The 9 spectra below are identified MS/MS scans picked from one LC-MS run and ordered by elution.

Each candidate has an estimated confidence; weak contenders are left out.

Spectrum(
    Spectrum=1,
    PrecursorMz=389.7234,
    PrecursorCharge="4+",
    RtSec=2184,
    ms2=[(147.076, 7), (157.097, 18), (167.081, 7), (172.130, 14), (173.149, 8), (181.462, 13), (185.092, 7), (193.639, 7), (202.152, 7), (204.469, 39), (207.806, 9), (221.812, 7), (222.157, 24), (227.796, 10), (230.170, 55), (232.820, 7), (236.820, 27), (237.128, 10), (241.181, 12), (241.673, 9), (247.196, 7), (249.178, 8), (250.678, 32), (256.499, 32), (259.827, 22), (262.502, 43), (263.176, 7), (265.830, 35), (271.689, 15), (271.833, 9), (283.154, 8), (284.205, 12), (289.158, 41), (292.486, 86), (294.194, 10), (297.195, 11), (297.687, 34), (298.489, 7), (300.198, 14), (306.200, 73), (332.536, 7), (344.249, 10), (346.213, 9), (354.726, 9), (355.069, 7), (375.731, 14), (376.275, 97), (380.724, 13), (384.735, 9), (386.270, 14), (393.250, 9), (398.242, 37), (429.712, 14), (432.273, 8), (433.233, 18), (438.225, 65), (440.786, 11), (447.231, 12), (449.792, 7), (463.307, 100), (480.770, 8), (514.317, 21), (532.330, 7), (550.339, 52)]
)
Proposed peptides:
1) [+229.1629]-RRS[+79.9663]PSLSSK[+229.1629], 99%
Mass error: -0.3 ppm | From protein: Serine/arginine repetitive matrix protein 1 (SRRM1, Q8IYB3) | Species: Homo sapiens
Identified fragments: {"y2": 463.307, "y1": 376.275, "b3-H3PO4²⁺": 306.200, "b5-H2O²⁺": 438.225, "intact tag": 230.170, "y3": 550.339, "b5-H3PO4²⁺": 398.242, "b2²⁺": 271.689, "b1": 386.270, "y5²⁺": 375.731, "b2³⁺": 181.462, "b5²⁺": 447.231, "b3³⁺": 237.128, "b4-H3PO4²⁺": 354.726, "b5³⁺": 298.489, "b1²⁺": 193.639, "b2-NH3²⁺": 263.176, "y3-H2O": 532.330}

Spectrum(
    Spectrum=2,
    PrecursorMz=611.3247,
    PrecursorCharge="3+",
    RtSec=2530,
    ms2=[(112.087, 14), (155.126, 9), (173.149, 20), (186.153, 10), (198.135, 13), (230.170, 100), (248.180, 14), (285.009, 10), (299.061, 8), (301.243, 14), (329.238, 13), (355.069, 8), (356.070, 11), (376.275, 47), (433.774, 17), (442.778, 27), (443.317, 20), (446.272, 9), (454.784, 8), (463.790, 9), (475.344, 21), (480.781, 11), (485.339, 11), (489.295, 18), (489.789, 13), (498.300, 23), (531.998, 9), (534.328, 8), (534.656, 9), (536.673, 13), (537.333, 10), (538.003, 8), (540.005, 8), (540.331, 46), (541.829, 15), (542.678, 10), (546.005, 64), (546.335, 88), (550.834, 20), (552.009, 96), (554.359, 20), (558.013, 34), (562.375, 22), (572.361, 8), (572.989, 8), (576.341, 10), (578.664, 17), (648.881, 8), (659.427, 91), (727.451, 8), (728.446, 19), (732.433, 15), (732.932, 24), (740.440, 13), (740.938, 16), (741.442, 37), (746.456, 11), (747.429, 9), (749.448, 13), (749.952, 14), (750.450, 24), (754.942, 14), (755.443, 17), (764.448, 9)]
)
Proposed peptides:
1) [+229.1629]-VRS[+79.9663]PTRS[+79.9663]PSVK[+229.1629], 90%
Mass error: -0.1 ppm | From protein: Histone-lysine N-methyltransferase 2A (KMT2A, Q03164) | Species: Homo sapiens
Identified fragments: {"intact tag": 230.170, "y4": 659.427, "y1": 376.275, "y6-H3PO4²⁺": 442.778, "y3": 562.375, "y2": 475.344, "b3-H3PO4": 554.359, "y5-H3PO4": 728.446, "prec-H3PO4³⁺": 578.664, "y8-H3PO4²⁺": 541.829, "R-NH3 immonium": 112.087, "a1": 301.243, "b1": 329.238, "b2": 485.339, "b6-H3PO4²⁺": 454.784}

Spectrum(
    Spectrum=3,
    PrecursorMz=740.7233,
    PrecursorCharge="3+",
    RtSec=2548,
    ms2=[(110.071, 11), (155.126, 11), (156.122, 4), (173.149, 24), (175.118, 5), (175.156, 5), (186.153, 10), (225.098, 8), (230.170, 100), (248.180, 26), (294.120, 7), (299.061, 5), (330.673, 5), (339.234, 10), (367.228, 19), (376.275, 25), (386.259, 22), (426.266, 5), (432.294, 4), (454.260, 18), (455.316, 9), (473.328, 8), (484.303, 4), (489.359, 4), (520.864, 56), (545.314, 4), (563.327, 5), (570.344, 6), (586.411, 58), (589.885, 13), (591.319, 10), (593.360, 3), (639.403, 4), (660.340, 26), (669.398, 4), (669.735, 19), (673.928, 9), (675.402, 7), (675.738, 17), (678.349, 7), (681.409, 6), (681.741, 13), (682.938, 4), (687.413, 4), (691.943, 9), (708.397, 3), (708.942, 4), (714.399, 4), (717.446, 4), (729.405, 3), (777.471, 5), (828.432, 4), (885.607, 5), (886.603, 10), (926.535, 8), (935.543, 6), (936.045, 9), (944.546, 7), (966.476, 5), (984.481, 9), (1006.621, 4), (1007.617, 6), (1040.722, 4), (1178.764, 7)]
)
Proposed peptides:
1) [+229.1629]-HSHS[+79.9663]PASS[+79.9663]PK[+229.1629]PLK[+229.1629], 90%
2) [+229.1629]-HSHS[+79.9663]PAS[+79.9663]SPK[+229.1629]PLK[+229.1629], 10%
Too few site-determining ions to place the modification firmly.
Mass error: +0.3 ppm | From protein: Junctophilin-1 (JPH1, Q9HDC5) | Species: Homo sapiens
Identified fragments for the first candidate: {"intact tag": 230.170, "y3": 586.411, "y5²⁺": 520.864, "b4-H3PO4": 660.340, "y1": 376.275, "b1": 367.228, "b2": 454.260, "H immonium": 110.071, "a1": 339.234, "b3": 591.319, "a3": 563.327, "a2": 426.266, "b4-H3PO4²⁺": 330.673, "y2": 489.359, "b6-H3PO4": 828.432, "y5": 1040.722, "y9-H3PO4²⁺": 682.938}

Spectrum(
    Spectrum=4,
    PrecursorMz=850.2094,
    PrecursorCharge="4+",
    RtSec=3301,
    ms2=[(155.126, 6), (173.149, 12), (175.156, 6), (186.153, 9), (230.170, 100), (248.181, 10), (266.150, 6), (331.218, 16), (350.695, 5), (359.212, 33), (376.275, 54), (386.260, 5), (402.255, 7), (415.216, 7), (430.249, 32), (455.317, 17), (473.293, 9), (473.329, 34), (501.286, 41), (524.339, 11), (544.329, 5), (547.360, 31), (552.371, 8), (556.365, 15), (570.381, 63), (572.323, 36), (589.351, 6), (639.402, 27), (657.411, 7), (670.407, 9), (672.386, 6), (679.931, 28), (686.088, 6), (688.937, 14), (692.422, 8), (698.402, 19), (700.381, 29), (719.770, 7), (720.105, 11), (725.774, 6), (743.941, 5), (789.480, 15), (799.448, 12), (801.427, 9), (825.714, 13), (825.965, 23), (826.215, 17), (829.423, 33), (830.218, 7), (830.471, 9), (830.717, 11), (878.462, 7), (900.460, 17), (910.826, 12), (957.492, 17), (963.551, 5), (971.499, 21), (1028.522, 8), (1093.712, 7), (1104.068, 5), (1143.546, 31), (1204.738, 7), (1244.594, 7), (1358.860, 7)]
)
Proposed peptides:
1) [+229.1629]-EAAAQEAGADTPGK[+229.1629]GEPPAPK[+229.1629]S[+79.9663]PPK[+229.1629], 99%
Mass error: -0.5 ppm | From protein: Formin-like protein 1 (FMNL1, O95466) | Species: Homo sapiens
Identified fragments: {"intact tag": 230.170, "y3": 570.381, "y1": 376.275, "b3": 501.286, "b4": 572.323, "y2": 473.329, "b1": 359.212, "b6": 829.423, "b2": 430.249, "y6-H3PO4²⁺": 547.360, "b10": 1143.546, "b5": 700.381, "y9-H3PO4²⁺": 679.931, "y4-H3PO4": 639.402, "prec-H3PO4⁴⁺ isotope": 825.965, "b16²⁺": 971.499, "internal PGK[+229.1629]GE": 698.402, "y2-H2O": 455.317, "b7": 900.460, "prec-H3PO4⁴⁺ 2nd isotope": 826.215, "a1": 331.218, "prec-H3PO4⁴⁺": 825.714, "a3": 473.293, "a6": 801.427, "b9": 1028.522, "y3-H2O": 552.371, "a2": 402.255, "b14²⁺": 878.462, "b11": 1244.594, "y9-H3PO4": 1358.860, "y6-H3PO4": 1093.712, "internal PPA": 266.150, "a5": 672.386, "b19²⁺": 1104.068, "a4": 544.329}

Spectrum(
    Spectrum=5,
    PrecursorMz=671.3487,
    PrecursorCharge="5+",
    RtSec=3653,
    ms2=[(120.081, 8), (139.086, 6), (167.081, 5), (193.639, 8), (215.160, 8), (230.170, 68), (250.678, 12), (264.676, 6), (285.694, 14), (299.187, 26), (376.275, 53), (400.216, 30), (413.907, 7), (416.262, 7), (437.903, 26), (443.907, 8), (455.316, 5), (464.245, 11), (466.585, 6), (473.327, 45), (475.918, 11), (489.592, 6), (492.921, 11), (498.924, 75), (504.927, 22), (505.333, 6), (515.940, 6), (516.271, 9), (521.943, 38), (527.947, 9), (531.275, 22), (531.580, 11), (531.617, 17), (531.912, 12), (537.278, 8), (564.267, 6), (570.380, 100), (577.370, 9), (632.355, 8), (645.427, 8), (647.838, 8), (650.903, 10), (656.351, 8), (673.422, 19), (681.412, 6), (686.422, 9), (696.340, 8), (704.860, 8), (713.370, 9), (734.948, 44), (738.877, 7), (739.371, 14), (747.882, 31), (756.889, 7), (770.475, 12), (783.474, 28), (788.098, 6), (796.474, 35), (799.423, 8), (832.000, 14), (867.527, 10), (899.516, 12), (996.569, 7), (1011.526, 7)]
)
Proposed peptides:
1) [+229.1629]-RAAS[+79.9663]SDQLRDNS[+79.9663]PPPAFK[+229.1629]PEPPK[+229.1629], 85%
2) [+229.1629]-RAASS[+79.9663]DQLRDNS[+79.9663]PPPAFK[+229.1629]PEPPK[+229.1629], 10%
Too few site-determining ions to place the modification firmly.
Mass error: +2.5 ppm | From protein: Tight junction protein 2 (TJP2, Q9UDY2) | Species: Homo sapiens
Identified fragments for the first candidate: {"y3": 570.380, "intact tag": 230.170, "y1": 376.275, "y2": 473.327, "y9²⁺": 734.948, "y5": 796.474, "b6-H3PO4²⁺": 400.216, "y10²⁺": 783.474, "b4-H3PO4²⁺": 299.187, "internal PAFK[+229.1629]": 673.422, "y11²⁺": 832.000, "y3²⁺": 285.694, "internal PPAFK[+229.1629]": 770.475, "internal PAFK[+229.1629]PE": 899.516, "b7-H3PO4²⁺": 464.245, "y7²⁺": 650.903, "internal PPPAFK[+229.1629]": 867.527, "y6²⁺": 577.370, "b11-H3PO4²⁺": 713.370, "y8²⁺": 686.422, "b6-H3PO4": 799.423, "b10-H2O²⁺": 696.340, "b10-H3PO4²⁺": 656.351, "b1²⁺": 193.639, "F immonium": 120.081, "y4-H2O": 681.412, "b3²⁺": 264.676, "internal FK[+229.1629]": 505.333, "y2-H2O": 455.316}

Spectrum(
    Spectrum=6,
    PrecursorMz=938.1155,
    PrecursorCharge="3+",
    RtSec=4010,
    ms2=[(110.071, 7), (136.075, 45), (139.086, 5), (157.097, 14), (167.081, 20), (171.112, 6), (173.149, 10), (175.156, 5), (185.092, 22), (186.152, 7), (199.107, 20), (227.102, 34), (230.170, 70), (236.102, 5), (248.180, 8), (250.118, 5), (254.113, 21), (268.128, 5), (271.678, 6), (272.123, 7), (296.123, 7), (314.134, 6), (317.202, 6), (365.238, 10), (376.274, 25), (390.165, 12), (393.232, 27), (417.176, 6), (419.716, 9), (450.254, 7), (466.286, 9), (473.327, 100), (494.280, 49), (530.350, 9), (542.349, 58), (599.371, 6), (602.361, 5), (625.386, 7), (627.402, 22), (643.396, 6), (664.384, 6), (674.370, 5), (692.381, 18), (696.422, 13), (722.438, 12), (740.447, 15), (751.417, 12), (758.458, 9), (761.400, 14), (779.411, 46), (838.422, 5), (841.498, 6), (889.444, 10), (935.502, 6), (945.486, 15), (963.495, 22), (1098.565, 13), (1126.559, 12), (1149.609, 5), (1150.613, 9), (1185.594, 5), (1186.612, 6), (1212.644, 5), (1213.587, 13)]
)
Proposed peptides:
1) [+229.1629]-YTPTSPSYSPSSPEYTPTS[+79.9663]PK[+229.1629], 99%
Mass error: -1.8 ppm | From protein: DNA-directed RNA polymerase II subunit RPB1 (POLR2A, P24928) | Species: Homo sapiens
Identified fragments: {"y2": 473.327, "intact tag": 230.170, "y3-H3PO4": 542.349, "b2": 494.280, "b5": 779.411, "Y immonium": 136.075, "internal PE": 227.102, "b1": 393.232, "y1": 376.274, "internal SP": 185.092, "b7": 963.495, "internal SPS-H2O": 254.113, "internal SP-H2O": 167.081, "internal TP": 199.107, "b4": 692.381, "y5-H3PO4": 740.447, "b7-H2O": 945.486, "internal SP-CO": 157.097, "b5-H2O": 761.400, "b9": 1213.587, "a8": 1098.565, "a5": 751.417, "b8": 1126.559, "internal PEY": 390.165, "a1": 365.238, "a2": 466.286, "y5²⁺": 419.716, "internal SPE-H2O": 296.123, "internal SPS": 272.123, "a4": 664.384, "internal SPE": 314.134, "y4-H3PO4": 643.396, "internal TP-CO": 171.112, "y3-H3PO4²⁺": 271.678, "a7": 935.502, "y6-H3PO4": 841.498, "y5": 838.422, "a9": 1185.594, "b4-H2O": 674.370}

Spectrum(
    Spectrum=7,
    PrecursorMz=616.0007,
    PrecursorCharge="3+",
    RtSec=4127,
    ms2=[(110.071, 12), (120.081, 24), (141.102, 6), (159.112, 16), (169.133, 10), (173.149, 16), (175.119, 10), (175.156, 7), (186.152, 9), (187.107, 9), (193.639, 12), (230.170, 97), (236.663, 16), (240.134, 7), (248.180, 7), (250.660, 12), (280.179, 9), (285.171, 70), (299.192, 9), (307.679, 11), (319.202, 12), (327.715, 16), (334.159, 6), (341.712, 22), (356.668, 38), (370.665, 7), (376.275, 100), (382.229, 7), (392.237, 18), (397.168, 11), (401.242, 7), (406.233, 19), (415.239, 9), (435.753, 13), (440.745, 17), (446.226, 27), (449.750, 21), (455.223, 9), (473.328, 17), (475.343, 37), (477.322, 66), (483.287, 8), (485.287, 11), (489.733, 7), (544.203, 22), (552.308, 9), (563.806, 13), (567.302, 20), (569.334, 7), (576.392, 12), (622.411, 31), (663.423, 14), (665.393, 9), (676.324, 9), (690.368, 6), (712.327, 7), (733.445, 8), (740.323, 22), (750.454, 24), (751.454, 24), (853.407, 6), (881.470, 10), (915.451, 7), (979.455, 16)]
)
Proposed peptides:
1) [+229.1629]-RNS[+79.9663]LESVEFVK[+229.1629], 99%
Mass error: -0.0 ppm | From protein: Protein INSYN2B (INSYN2B, A6NMK8) | Species: Homo sapiens
Identified fragments: {"y1": 376.275, "intact tag": 230.170, "b3-H3PO4²⁺": 285.171, "y2": 475.343, "y3": 622.411, "y4": 751.454, "F immonium": 120.081, "b4-H3PO4²⁺": 341.712, "b6-H3PO4²⁺": 449.750, "b5-H3PO4²⁺": 406.233, "internal SV-CO": 159.112, "b8-H3PO4²⁺": 563.806, "b1²⁺": 193.639, "b2²⁺": 250.660, "internal SV": 187.107, "b5²⁺": 455.223, "y4-H2O": 733.445, "b2-NH3": 483.287, "b3-H3PO4": 569.334, "b6-H2O²⁺": 489.733, "b3²⁺": 334.159}

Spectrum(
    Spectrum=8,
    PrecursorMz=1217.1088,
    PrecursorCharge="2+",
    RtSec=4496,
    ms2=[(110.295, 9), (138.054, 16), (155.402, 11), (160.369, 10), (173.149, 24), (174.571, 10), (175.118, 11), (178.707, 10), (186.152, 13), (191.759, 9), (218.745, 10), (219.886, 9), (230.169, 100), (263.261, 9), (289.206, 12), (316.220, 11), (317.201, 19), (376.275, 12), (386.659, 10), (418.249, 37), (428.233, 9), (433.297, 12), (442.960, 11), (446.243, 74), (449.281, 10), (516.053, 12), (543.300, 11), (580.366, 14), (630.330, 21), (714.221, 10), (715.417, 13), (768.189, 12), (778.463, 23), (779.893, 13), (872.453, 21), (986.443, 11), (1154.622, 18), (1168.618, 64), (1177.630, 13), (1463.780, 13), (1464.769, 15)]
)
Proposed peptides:
1) [+229.1629]-SEPSLEPESFRS[+79.9663]PTFGK[+229.1629], 85%
2) [+229.1629]-SEPSLEPES[+79.9663]FRSPTFGK[+229.1629], 15%
Too few site-determining ions to place the modification firmly.
Mass error: -0.0 ppm | From protein: Palmitoyltransferase ZDHHC5 (ZDHHC5, Q9C0B5) | Species: Homo sapiens
Identified fragments for the first candidate: {"intact tag": 230.169, "b2": 446.243, "a2": 418.249, "y5": 778.463, "b6": 872.453, "b4": 630.330, "b1": 317.201, "y3": 580.366, "y11-H3PO4": 1463.780, "a1": 289.206, "y2": 433.297, "y1": 376.275, "b3": 543.300, "b2-H2O": 428.233}

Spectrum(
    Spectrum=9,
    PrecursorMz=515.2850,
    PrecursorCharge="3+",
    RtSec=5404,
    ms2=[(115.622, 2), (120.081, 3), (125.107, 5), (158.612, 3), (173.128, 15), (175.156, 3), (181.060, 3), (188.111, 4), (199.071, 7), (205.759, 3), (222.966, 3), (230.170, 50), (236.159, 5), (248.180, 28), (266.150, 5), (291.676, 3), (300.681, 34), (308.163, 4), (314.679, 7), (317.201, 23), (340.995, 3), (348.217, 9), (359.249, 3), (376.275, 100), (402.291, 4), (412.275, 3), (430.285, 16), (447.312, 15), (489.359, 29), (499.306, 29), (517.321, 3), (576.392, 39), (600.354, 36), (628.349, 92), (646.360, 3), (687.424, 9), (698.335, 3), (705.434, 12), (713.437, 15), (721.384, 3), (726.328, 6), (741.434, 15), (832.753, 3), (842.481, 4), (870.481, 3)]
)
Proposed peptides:
1) [+229.1629]-SLS[+79.9663]ELESLK[+229.1629], 99%
Mass error: +1.3 ppm | From protein: Oxysterol-binding protein 1 (OSBP, P22059) | Species: Homo sapiens
Identified fragments: {"y1": 376.275, "b4-H3PO4": 628.349, "intact tag": 230.170, "y3": 576.392, "b3-H3PO4": 499.306, "y2": 489.359, "b1": 317.201, "b2": 430.285, "b5-H3PO4": 741.434, "y4": 705.434, "y4-H2O": 687.424, "b4": 726.328, "a2": 402.291, "b6-H3PO4": 870.481, "b2-H2O": 412.275, "y1-NH3": 359.249, "a4": 698.335}

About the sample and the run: The sample analysed here came from Homo sapiens. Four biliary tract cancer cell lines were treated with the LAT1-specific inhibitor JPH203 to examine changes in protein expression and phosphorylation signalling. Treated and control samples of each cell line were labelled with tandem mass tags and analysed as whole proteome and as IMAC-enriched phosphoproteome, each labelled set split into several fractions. Conditions of this sample: strain: HuCCT1; material: biliary tract cancer cells; extract: IMAC phosphopeptide enrichment. The proteins had been digested by trypsin. Measurements were performed with Q Exactive as the instrument.